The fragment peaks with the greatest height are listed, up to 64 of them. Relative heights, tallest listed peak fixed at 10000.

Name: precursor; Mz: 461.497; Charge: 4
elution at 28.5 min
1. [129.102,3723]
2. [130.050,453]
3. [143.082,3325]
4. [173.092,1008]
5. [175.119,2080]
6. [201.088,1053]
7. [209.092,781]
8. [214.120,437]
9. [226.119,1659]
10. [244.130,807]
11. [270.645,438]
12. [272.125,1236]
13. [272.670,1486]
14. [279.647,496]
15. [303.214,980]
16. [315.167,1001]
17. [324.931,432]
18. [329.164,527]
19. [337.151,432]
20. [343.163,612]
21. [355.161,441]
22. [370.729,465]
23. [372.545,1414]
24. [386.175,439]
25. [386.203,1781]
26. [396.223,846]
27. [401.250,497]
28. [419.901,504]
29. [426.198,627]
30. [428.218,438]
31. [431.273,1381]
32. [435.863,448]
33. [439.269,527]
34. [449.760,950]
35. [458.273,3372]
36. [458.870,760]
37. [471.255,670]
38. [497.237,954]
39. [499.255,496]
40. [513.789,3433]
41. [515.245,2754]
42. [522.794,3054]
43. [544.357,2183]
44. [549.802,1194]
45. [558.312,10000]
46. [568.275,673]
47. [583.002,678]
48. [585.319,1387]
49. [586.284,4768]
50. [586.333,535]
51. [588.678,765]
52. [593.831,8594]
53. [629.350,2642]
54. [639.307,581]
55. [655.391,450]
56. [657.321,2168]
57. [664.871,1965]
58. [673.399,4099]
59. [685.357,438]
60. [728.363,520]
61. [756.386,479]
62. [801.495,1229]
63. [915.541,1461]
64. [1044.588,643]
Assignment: DKAAEAAAAENKEIQKR
Estimated confidence: near certain
Molecular formula: C76H131N25O28 | Monoisotopic mass: 1841.9595 Da | Intensity explained: 83% | From protein: BRCA2-interacting transcriptional repressor EMSY (LOC113493186, A0A7E5VEX5) | Protein positions: 114-130 | Observed mass: 1841.959 Da | Order not fixed by the main ion series: D1-K2
Peak assignments:
1. [129.102,3723] <n/a>
2. [130.050,453] <n/a>
3. [143.082,3325] <int. AA>
4. [173.092,1008] <int. AE-CO>
5. [175.119,2080] <y1>
6. [201.088,1053] <int. AE>
7. [209.092,781] <n/a>
8. [214.120,437] <int. AAA>
9. [226.119,1659] <b2-H2O>
10. [244.130,807] <b2>
11. [270.645,438] <n/a>
12. [272.125,1236] <int. AAE>
13. [272.670,1486] <n/a>
14. [279.647,496] <n/a>
15. [303.214,980] <y2>
16. [315.167,1001] <b3>
17. [324.931,432] <n/a>
18. [329.164,527] <b7²⁺>
19. [337.151,432] <n/a>
20. [343.163,612] <int. AAEA>
21. [355.161,441] <n/a>
22. [370.729,465] <n/a>
23. [372.545,1414] <y9³⁺>
24. [386.175,439] <n/a>
25. [386.203,1781] <b4>
26. [396.223,846] <y10³⁺>
27. [401.250,497] <y6²⁺>
28. [419.901,504] <y11³⁺>
29. [426.198,627] <n/a>
30. [428.218,438] <n/a>
31. [431.273,1381] <y3>
32. [435.863,448] <n/a>
33. [439.269,527] <n/a>
34. [449.760,950] <y7-NH3²⁺>
35. [458.273,3372] <y7²⁺>
36. [458.870,760] <n/a>
37. [471.255,670] <n/a>
38. [497.237,954] <b5-H2O>
39. [499.255,496] <n/a>
40. [513.789,3433] <y8-H2O²⁺>
41. [515.245,2754] <b5>
42. [522.794,3054] <y8²⁺>
43. [544.357,2183] <y4>
44. [549.802,1194] <y9-NH3²⁺>
45. [558.312,10000] <y9²⁺>
46. [568.275,673] <b6-H2O>
47. [583.002,678] <n/a>
48. [585.319,1387] <y10-NH3²⁺>
49. [586.284,4768] <b6>
50. [586.333,535] <n/a>
51. [588.678,765] <n/a>
52. [593.831,8594] <y10²⁺>
53. [629.350,2642] <y11²⁺>
54. [639.307,581] <b7-H2O>
55. [655.391,450] <y5-H2O>
56. [657.321,2168] <b7>
57. [664.871,1965] <y12²⁺>
58. [673.399,4099] <y5>
59. [685.357,438] <n/a>
60. [728.363,520] <b8>
61. [756.386,479] <n/a>
62. [801.495,1229] <y6>
63. [915.541,1461] <y7>
64. [1044.588,643] <y8>

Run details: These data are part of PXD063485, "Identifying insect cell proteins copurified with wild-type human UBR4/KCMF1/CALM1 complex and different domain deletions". Organism(s): Trichoplusia ni. Proteins were proteolysed with Asp-N. Note that the data were acquired on Orbitrap Exploris 480 with HCD fragmentation.